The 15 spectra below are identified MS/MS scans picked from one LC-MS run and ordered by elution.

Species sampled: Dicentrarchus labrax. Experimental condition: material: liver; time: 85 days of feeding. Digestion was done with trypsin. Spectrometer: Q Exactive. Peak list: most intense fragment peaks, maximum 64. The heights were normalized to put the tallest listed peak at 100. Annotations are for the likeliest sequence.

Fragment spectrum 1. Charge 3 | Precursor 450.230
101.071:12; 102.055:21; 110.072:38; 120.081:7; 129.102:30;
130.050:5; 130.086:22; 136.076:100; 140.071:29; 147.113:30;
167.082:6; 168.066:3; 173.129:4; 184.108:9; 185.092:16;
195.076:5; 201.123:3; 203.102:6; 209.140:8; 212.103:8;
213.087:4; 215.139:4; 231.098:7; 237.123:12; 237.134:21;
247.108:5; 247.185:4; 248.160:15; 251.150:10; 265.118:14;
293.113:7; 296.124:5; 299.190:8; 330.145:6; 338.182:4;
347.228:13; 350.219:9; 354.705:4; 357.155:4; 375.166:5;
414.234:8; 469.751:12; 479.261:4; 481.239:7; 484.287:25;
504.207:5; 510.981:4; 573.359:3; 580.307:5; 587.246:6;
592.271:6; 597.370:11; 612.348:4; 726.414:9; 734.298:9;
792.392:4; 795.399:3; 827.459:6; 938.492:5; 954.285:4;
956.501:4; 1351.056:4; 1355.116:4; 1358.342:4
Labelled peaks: [(101.071, "a1"), (102.055, "E immonium"), (110.072, "H immonium"), (129.102, "y1-H2O"), (130.086, "y1-NH3"), (136.076, "Y immonium"), (147.113, "y1"), (173.129, "internal VT-CO"), (201.123, "internal VT"), (203.102, "internal ET-CO"), (209.140, "internal HV-CO"), (212.103, "b2-H2O"), (213.087, "b2-NH3"), (231.098, "internal ET"), (237.123, "internal TY-CO"), (237.134, "internal HV"), (247.108, "internal TY-H2O"), (248.160, "y2"), (251.150, "internal IH"), (265.118, "internal TY"), (293.113, "internal YE"), (299.190, "y5++"), (338.182, "internal HVT"), (347.228, "y3"), (350.219, "internal IHV"), (354.705, "y6-H2O++"), (375.166, "b3-H2O"), (414.234, "y7++"), (469.751, "y8-H2O++"), (479.261, "internal EIHV"), (481.239, "internal TEIH"), (484.287, "y4"), (504.207, "b4-H2O"), (597.370, "y5"), (726.414, "y6"), (734.298, "b6-H2O"), (827.459, "y7"), (938.492, "y8-H2O"), (956.501, "y8")]
Leading candidate: QTYETEIHVTK [confident]
Neutral mass: 1347.668 Da

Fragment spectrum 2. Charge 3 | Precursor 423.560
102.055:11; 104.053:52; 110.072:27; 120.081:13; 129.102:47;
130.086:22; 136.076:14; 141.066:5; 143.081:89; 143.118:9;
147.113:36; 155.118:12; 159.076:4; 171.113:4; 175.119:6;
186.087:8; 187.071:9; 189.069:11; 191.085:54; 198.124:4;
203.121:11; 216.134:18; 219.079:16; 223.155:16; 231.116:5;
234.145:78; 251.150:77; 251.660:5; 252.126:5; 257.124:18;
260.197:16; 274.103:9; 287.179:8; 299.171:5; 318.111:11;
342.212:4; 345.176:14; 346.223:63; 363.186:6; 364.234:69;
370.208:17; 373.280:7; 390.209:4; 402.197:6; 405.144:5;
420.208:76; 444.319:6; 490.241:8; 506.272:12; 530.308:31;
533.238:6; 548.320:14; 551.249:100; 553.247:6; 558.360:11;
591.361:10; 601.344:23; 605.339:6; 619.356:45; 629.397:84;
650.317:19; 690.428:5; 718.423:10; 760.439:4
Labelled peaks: [(102.055, "E immonium"), (104.053, "M immonium"), (110.072, "H immonium"), (129.102, "y1-H2O"), (130.086, "y1-NH3"), (141.066, "internal SA-H2O"), (143.118, "internal AV-CO"), (147.113, "y1"), (159.076, "internal SA"), (171.113, "internal AV"), (187.071, "internal GE"), (189.069, "internal MG"), (203.121, "internal VM-CO"), (216.134, "y2-H2O"), (223.155, "a2"), (231.116, "internal VM"), (234.145, "y2"), (251.150, "b2"), (274.103, "internal GES"), (318.111, "internal MGE"), (345.176, "y3-H2O"), (346.223, "b3-H2O"), (363.186, "y3"), (364.234, "b3"), (402.197, "y4-H2O"), (405.144, "internal MGES"), (420.208, "y4"), (530.308, "b5-H2O"), (533.238, "y5-H2O"), (548.320, "b5"), (551.249, "y5"), (591.361, "a6"), (601.344, "b6-H2O"), (619.356, "b6"), (650.317, "y6"), (690.428, "a7"), (718.423, "b7")]
Leading candidate: HLLPSAVMGESK [confident]
Neutral mass: 1267.658 Da
Probable second peptide in the scan: SMANALLK (2+), giving b2 219.079, y2 260.197, y3 373.280, y4 444.319, y5 558.360, y6 629.397, y7 760.439

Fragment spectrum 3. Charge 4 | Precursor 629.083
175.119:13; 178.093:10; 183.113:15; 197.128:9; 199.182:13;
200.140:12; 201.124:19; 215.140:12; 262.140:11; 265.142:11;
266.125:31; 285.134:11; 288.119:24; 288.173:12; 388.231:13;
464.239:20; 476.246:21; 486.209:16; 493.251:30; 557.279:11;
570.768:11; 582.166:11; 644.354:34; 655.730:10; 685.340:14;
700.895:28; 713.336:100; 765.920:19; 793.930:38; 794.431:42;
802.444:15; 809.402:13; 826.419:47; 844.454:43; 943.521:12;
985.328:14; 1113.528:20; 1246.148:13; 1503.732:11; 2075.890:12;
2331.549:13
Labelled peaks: [(183.113, "internal LS-H2O"), (197.128, "internal PV"), (201.124, "internal LS"), (215.140, "internal IT"), (266.125, "b2"), (288.119, "internal TGE"), (464.239, "b9++"), (476.246, "y5"), (493.251, "b5"), (644.354, "y13++"), (685.340, "a7"), (700.895, "y14++"), (713.336, "b7"), (793.930, "y16++"), (794.431, "y16++ iso1"), (809.402, "b8-NH3"), (826.419, "b8"), (844.454, "y17++"), (943.521, "y10"), (1113.528, "b11")]
Leading candidate: HQLGGYGITGELSTRPVASLSGGQK [fairly confident]
Neutral mass: 2512.303 Da

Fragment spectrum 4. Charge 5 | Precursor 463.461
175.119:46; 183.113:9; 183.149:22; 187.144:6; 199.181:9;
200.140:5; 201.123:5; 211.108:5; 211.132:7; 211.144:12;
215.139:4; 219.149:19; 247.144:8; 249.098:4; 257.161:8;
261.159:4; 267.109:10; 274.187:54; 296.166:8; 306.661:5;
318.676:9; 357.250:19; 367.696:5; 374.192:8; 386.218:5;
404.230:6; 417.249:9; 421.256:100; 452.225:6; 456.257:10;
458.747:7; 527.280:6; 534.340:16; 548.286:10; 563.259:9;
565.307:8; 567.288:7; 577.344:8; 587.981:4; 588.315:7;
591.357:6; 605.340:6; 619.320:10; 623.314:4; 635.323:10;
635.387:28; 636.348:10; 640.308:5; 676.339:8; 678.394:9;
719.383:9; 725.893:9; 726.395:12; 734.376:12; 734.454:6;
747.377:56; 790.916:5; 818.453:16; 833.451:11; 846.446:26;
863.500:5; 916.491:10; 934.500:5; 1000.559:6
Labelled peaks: [(175.119, "y1"), (183.113, "internal VT-H2O"), (183.149, "internal PL-CO"), (187.144, "internal TI-CO"), (201.123, "internal VT"), (211.132, "y3++"), (211.144, "internal PL"), (215.139, "internal TI"), (219.149, "internal FV-CO"), (247.144, "internal FV"), (249.098, "internal EH-H2O"), (257.161, "y2-NH3"), (261.159, "internal IF"), (267.109, "internal EH"), (274.187, "y2"), (374.192, "b6++"), (404.230, "y3-NH3"), (421.256, "y3"), (456.257, "b4"), (527.280, "b13+++"), (534.340, "y4"), (548.286, "internal IRDY"), (563.259, "internal RDYQ"), (565.307, "y9++"), (605.340, "internal PLKEH"), (619.320, "b5"), (635.387, "y5"), (719.383, "a6"), (725.893, "b12++"), (726.395, "b12++ iso1"), (734.454, "y6"), (747.377, "b6"), (818.453, "a7"), (846.446, "b7"), (863.500, "y7"), (1000.559, "y8")]
Leading candidate: AIRDYQVPLKEHEVTIFVR [confident]
Neutral mass: 2312.269 Da

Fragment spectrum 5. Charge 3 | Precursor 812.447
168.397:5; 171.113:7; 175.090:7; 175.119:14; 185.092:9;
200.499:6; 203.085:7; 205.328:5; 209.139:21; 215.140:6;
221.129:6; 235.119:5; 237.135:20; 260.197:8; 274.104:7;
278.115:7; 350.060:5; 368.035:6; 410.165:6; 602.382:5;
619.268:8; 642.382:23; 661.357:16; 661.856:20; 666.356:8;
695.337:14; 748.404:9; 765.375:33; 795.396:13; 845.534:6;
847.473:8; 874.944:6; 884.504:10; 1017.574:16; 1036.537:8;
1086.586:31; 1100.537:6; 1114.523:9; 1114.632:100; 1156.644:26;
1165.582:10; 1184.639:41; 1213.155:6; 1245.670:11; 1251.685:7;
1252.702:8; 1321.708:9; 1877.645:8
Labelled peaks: [(175.119, "y1"), (661.357, "b13++"), (661.856, "b13++ iso1"), (748.404, "y6"), (847.473, "y7"), (884.504, "b9"), (1017.574, "y9"), (1114.632, "y10"), (1156.644, "a12"), (1184.639, "b12"), (1251.685, "y11"), (1321.708, "b13")]
Leading candidate: RLQGTGVTANSVHPGIVMTEVLR [fairly confident]
Neutral mass: 2434.319 Da

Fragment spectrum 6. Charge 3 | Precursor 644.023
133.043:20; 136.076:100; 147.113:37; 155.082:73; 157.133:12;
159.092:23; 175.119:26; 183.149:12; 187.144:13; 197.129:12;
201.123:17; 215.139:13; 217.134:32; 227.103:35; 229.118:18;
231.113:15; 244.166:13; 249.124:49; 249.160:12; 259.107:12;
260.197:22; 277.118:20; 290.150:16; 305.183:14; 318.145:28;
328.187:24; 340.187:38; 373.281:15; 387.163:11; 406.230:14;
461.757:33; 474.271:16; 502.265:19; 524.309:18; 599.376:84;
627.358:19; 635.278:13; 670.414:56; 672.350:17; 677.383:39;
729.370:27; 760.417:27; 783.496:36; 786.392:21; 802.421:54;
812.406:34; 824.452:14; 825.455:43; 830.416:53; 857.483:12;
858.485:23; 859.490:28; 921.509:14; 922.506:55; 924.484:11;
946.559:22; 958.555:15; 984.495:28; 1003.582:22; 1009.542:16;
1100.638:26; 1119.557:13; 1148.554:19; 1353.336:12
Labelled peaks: [(133.043, "C(cam) immonium"), (136.076, "Y immonium"), (147.113, "y1"), (187.144, "y3++"), (260.197, "y2"), (318.145, "internal PGY"), (340.187, "internal PEI"), (373.281, "y3"), (502.265, "internal PGYLA"), (599.376, "y5"), (670.414, "y6"), (672.350, "b5"), (729.370, "b6"), (783.496, "y7"), (802.421, "a7"), (812.406, "b7-H2O"), (830.416, "b7"), (946.559, "y8"), (984.495, "b9"), (1003.582, "y9"), (1100.638, "y10")]
Leading candidate: LRELC[Carbamidomethyl]GTPGYLAPEILK [confident]
Neutral mass: 1929.047 Da

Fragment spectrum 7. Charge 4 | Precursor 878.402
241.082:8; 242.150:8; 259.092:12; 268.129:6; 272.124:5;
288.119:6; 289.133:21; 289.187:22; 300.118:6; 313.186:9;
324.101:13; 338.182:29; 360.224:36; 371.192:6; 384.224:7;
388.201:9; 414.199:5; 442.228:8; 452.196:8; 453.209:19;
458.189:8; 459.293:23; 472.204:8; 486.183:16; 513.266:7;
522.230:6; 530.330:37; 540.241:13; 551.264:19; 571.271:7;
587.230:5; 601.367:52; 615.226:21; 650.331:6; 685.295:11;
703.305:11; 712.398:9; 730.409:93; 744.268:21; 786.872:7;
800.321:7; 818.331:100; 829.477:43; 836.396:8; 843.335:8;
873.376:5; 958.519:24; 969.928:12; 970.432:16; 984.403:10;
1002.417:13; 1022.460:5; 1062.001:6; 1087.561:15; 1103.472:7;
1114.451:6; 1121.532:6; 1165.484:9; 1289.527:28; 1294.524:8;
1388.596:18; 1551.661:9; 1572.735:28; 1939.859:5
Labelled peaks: [(241.082, "internal EE-H2O"), (242.150, "internal AAV"), (259.092, "internal EE"), (272.124, "internal EAA"), (288.119, "internal TGE"), (289.133, "internal C[Carbamidomethyl]K"), (289.187, "y3"), (300.118, "internal DPS"), (313.186, "internal AAVA"), (324.101, "internal YC[Carbamidomethyl]"), (338.182, "b3"), (360.224, "y4"), (371.192, "internal VEAA"), (388.201, "internal C[Carbamidomethyl]KV"), (452.196, "internal YC[Carbamidomethyl]K"), (453.209, "b4"), (459.293, "y5"), (472.204, "internal PSTGE"), (486.183, "internal PDSGE"), (522.230, "b5-H2O"), (530.330, "y6"), (540.241, "b5"), (551.264, "internal VYC[Carbamidomethyl]K"), (571.271, "internal PSTGEV"), (601.367, "y7"), (615.226, "internal PDSGEE"), (685.295, "b6-H2O"), (703.305, "b6"), (712.398, "y8-H2O"), (730.409, "y8"), (786.872, "y16++"), (800.321, "b7-H2O"), (818.331, "b7"), (829.477, "y9"), (958.519, "y10"), (969.928, "b17++"), (970.432, "b17++ iso1"), (984.403, "b9-H2O"), (1002.417, "b9"), (1062.001, "y20++"), (1087.561, "y11"), (1103.472, "b10"), (1289.527, "b12"), (1388.596, "b13"), (1551.661, "b14"), (1572.735, "y16")]
Leading candidate: SHIDSYDPSTGEVYC[Carbamidomethyl]KVPDSGEEEVEAAVAAAK [confident]
Neutral mass: 3509.579 Da

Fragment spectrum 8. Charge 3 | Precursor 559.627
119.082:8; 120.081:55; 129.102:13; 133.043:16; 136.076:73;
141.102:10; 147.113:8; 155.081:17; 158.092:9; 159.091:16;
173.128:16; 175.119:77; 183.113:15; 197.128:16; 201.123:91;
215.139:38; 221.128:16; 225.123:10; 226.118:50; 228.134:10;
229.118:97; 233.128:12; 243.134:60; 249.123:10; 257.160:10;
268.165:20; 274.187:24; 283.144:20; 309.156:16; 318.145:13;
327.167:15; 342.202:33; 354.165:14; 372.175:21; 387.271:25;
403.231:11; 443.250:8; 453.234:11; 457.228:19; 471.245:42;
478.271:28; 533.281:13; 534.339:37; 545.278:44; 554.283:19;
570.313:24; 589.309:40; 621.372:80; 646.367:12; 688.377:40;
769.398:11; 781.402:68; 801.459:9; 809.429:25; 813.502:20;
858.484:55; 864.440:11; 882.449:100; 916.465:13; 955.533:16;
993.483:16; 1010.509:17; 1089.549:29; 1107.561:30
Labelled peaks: [(120.081, "F immonium"), (133.043, "C(cam) immonium"), (158.092, "y1-NH3"), (175.119, "y1"), (197.128, "internal VP"), (201.123, "a2"), (215.139, "internal EI-CO"), (225.123, "internal EI-H2O"), (226.118, "internal PQ"), (229.118, "b2"), (243.134, "internal EI"), (257.160, "y2-NH3"), (274.187, "y2"), (309.156, "internal PQT-H2O"), (327.167, "internal PQT"), (342.202, "b3"), (354.165, "internal EIE-H2O"), (372.175, "internal EIE"), (387.271, "y3"), (443.250, "a4"), (453.234, "b4-H2O"), (471.245, "b4"), (534.339, "y4"), (545.278, "y9-H2O++"), (554.283, "y9++"), (570.313, "b5"), (621.372, "y5"), (781.402, "y6"), (864.440, "y7-H2O"), (882.449, "y7"), (993.483, "y8-NH3"), (1010.509, "y8"), (1089.549, "y9-H2O"), (1107.561, "y9")]
Leading candidate: VEIEVPQTC[Carbamidomethyl]SFIVR [confident]
Neutral mass: 1675.859 Da

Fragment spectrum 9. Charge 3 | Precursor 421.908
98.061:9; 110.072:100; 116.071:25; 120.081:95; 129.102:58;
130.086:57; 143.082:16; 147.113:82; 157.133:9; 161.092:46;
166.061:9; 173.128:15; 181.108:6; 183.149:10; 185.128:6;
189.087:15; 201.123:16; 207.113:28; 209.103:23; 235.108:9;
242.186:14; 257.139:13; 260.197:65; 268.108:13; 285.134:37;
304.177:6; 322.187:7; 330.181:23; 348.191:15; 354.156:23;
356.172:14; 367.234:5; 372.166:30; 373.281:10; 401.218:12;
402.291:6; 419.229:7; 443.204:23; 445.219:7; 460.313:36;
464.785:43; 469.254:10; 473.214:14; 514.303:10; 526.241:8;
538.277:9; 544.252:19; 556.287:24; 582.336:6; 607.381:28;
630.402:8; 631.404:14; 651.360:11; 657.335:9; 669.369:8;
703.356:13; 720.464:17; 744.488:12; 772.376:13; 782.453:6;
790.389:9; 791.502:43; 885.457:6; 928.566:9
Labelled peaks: [(110.072, "H immonium"), (120.081, "F immonium"), (129.102, "y1-H2O"), (130.086, "y1-NH3"), (147.113, "y1"), (157.133, "internal AL-CO"), (161.092, "a2"), (173.128, "internal SI-CO"), (181.108, "internal HA-CO"), (185.128, "internal AL"), (189.087, "b2"), (201.123, "internal SI"), (207.113, "internal SF-CO"), (209.103, "internal HA"), (235.108, "internal SF"), (242.186, "y2-H2O"), (257.139, "internal FH-CO"), (260.197, "y2"), (285.134, "internal FH"), (322.187, "internal HAL"), (330.181, "internal LFS-H2O"), (348.191, "internal LFS"), (354.156, "internal SFH-H2O"), (356.172, "internal FHA"), (372.166, "internal SFH"), (373.281, "y3"), (419.229, "internal ALFS"), (443.204, "internal SFHA"), (445.219, "a4"), (460.313, "y4"), (464.785, "y8++"), (469.254, "internal FHAL"), (473.214, "b4"), (526.241, "b5-H2O"), (544.252, "b5"), (607.381, "y5"), (657.335, "b6"), (720.464, "y6"), (791.502, "y7"), (928.566, "y8")]
Leading candidate: TSFHALFSILK [confident]
Neutral mass: 1262.702 Da

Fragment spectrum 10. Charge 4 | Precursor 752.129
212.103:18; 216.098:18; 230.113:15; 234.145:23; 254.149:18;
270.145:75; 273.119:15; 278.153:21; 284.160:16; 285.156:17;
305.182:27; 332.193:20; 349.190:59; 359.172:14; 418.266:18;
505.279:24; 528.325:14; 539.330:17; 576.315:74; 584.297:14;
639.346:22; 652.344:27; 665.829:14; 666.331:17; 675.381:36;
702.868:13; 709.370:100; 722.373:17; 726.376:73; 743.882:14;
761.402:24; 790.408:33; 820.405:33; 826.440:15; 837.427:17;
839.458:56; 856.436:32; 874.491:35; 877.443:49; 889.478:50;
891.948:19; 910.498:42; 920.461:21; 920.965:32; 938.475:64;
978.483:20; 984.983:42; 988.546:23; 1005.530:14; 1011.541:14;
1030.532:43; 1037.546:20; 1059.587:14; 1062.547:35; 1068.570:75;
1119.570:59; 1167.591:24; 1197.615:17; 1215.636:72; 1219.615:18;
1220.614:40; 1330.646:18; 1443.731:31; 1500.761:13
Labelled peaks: [(278.153, "y2"), (349.190, "y3"), (359.172, "internal GVAM"), (505.279, "y5"), (584.297, "b10++"), (652.344, "y6"), (665.829, "b11++"), (666.331, "b11++ iso1"), (709.370, "y7"), (722.373, "b12++"), (790.408, "b14-H2O++"), (820.405, "y8-NH3"), (826.440, "b7"), (837.427, "y8"), (856.436, "b15++"), (891.948, "b16++"), (920.461, "b17++"), (920.965, "b17++ iso1"), (938.475, "y9"), (984.983, "b18++"), (1030.532, "b9"), (1037.546, "y10"), (1167.591, "b10"), (1330.646, "b11"), (1443.731, "b12"), (1500.761, "b13")]
Leading candidate: LDNDRVIGFHYLGPNAGEVTQGFGVAMK [confident]
Neutral mass: 3004.487 Da
Probable second peptide in the scan: STVFGTALSYTSLR (2+), giving y5 639.346, y6 726.376, y7 839.458, y8 910.498, y9 1011.541, y10 1068.570, y11 1215.636

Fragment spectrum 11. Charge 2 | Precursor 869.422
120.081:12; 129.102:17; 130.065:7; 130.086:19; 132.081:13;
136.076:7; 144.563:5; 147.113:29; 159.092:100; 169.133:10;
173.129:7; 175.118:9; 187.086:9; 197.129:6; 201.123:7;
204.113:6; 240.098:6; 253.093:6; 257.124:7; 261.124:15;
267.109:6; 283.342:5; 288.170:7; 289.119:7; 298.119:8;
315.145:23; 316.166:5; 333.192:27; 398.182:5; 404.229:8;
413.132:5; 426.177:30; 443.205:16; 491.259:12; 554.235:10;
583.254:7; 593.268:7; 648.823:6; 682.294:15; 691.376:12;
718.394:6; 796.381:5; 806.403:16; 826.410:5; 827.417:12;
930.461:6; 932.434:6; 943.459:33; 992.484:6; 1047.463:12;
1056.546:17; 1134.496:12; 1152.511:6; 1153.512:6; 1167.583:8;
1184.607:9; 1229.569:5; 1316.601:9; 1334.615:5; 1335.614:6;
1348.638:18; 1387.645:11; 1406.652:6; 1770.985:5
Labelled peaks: [(129.102, "y1-H2O"), (130.086, "y1-NH3"), (147.113, "y1"), (159.092, "W immonium"), (173.129, "internal SL-CO"), (201.123, "internal SL"), (240.098, "b2"), (253.093, "internal HD"), (257.124, "internal QQ"), (315.145, "internal QW"), (316.166, "y2-NH3"), (333.192, "y2"), (398.182, "a3"), (404.229, "y3"), (426.177, "b3"), (443.205, "internal QWQ"), (491.259, "y4"), (554.235, "b4"), (682.294, "b5"), (691.376, "y6"), (806.403, "y7"), (932.434, "b7"), (943.459, "y8"), (1047.463, "b8"), (1056.546, "y9"), (1134.496, "b9"), (1167.583, "y10-NH3"), (1184.607, "y10"), (1229.569, "b10-H2O"), (1316.601, "b11-H2O"), (1334.615, "b11"), (1335.614, "b11 iso1"), (1387.645, "b12-H2O")]
Leading candidate: [Gln->pyro-Glu]-QQWQQLHDSLSAWK [confident]
Neutral mass: 1736.829 Da

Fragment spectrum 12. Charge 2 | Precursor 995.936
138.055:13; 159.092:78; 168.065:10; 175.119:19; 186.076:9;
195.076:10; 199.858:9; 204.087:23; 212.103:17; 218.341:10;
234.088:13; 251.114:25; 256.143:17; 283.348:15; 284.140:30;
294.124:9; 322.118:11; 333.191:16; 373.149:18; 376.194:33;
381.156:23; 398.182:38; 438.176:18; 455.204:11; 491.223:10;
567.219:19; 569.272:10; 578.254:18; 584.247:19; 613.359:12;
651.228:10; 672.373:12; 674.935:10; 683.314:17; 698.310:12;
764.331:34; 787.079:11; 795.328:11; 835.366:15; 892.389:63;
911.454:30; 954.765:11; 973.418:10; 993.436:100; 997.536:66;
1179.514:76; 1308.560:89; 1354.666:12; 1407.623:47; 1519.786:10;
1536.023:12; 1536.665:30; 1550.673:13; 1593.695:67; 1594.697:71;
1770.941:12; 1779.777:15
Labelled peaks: [(159.092, "W immonium"), (175.119, "y1"), (195.076, "b2-NH3"), (212.103, "b2"), (256.143, "internal PW-CO"), (284.140, "internal PW"), (373.149, "internal WGE"), (376.194, "y3"), (381.156, "b3-NH3"), (398.182, "b3"), (438.176, "b4-NH3"), (455.204, "b4"), (491.223, "y4"), (567.219, "b5-NH3"), (569.272, "internal PWGEV"), (578.254, "y5"), (584.247, "b5"), (683.314, "b6"), (698.310, "internal PWGEVE"), (764.331, "y6"), (795.328, "b7-NH3"), (835.366, "y7"), (892.389, "y8"), (993.436, "y9"), (1179.514, "y10"), (1308.560, "y11"), (1407.623, "y12"), (1536.665, "y13"), (1593.695, "y14"), (1594.697, "y14 iso1"), (1779.777, "y15")]
Leading candidate: NPWGEVEWTGAWSDNSR [confident]
Neutral mass: 1989.857 Da

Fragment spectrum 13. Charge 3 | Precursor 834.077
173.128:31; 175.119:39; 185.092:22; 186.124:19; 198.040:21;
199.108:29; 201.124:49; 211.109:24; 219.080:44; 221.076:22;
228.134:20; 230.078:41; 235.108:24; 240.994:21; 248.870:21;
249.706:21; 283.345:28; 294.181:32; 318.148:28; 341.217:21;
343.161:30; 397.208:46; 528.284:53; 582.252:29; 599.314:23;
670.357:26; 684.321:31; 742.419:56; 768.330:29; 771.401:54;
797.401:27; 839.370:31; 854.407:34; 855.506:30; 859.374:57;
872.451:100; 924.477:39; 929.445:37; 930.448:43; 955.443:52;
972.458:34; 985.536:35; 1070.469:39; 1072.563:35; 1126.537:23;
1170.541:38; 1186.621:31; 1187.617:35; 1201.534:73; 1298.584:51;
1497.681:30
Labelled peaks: [(219.080, "b2"), (294.181, "y2"), (343.161, "internal DIN"), (528.284, "y4"), (599.314, "y5"), (670.357, "y6"), (771.401, "y7"), (859.374, "b7"), (872.451, "y8"), (955.443, "b8-NH3"), (972.458, "b8"), (985.536, "y9"), (1072.563, "y10"), (1186.621, "y11"), (1187.617, "y11 iso1"), (1201.534, "b10"), (1497.681, "b13-H2O")]
Leading candidate: AM[Oxidation]FHQLDINDLNSITTAAAYFK [confident]
Neutral mass: 2499.209 Da

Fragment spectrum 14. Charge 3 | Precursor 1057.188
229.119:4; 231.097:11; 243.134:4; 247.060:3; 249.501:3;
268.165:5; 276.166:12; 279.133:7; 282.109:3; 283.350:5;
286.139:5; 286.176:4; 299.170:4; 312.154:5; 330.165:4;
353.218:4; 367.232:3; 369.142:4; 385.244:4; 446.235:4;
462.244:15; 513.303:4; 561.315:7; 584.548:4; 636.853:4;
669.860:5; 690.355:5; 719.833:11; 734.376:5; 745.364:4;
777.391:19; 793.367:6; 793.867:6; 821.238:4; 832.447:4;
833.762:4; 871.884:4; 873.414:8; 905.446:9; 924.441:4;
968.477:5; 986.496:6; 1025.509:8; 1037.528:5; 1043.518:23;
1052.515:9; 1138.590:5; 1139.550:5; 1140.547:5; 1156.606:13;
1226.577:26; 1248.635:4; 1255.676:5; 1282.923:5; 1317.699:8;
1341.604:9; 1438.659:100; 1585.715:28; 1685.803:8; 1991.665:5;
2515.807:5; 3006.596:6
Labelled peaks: [(229.119, "internal EV"), (231.097, "internal TE"), (243.134, "internal EL"), (268.165, "b3-H2O"), (276.166, "y2"), (286.176, "b3"), (299.170, "internal AVQ"), (312.154, "internal VTE-H2O"), (330.165, "internal VTE"), (367.232, "b4-H2O"), (385.244, "b4"), (462.244, "y3"), (513.303, "b5"), (561.315, "y4"), (690.355, "y5"), (719.833, "y12++"), (777.391, "y6"), (793.367, "y13++"), (793.867, "y13++ iso1"), (873.414, "b8"), (905.446, "y7"), (986.496, "b9"), (1025.509, "b10-H2O"), (1043.518, "b10"), (1052.515, "y8"), (1138.590, "b11-H2O"), (1139.550, "y9"), (1140.547, "y9 iso1"), (1156.606, "b11"), (1226.577, "y10"), (1255.676, "b12"), (1341.604, "y11"), (1438.659, "y12"), (1585.715, "y13")]
Leading candidate: LTAVQAC[Carbamidomethyl]ELGLVTEVFPDSSFQSEVWTR [confident]
Neutral mass: 3168.542 Da

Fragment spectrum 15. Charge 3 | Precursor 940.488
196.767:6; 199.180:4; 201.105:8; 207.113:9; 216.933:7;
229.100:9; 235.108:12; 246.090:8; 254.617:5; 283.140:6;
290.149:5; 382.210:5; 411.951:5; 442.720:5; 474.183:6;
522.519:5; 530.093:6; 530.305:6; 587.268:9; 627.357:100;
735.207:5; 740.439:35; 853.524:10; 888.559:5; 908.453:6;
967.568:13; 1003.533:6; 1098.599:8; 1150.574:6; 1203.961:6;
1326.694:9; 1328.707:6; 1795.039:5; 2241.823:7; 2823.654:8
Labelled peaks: [(201.105, "internal PM-CO"), (207.113, "a2"), (229.100, "internal PM"), (235.108, "b2"), (246.090, "internal MN"), (283.140, "internal PGGA"), (382.210, "internal PGGAV"), (474.183, "internal PMMN"), (530.305, "y6"), (587.268, "internal PMMNI"), (627.357, "y7"), (740.439, "y8"), (853.524, "y9"), (908.453, "b8"), (967.568, "y10"), (1003.533, "b9-H2O"), (1098.599, "y11"), (1150.574, "b10"), (1326.694, "y13")]
Leading candidate: SFLDQLGFLEIETPMMNIIPGGAVAR [fairly confident]
Neutral mass: 2818.442 Da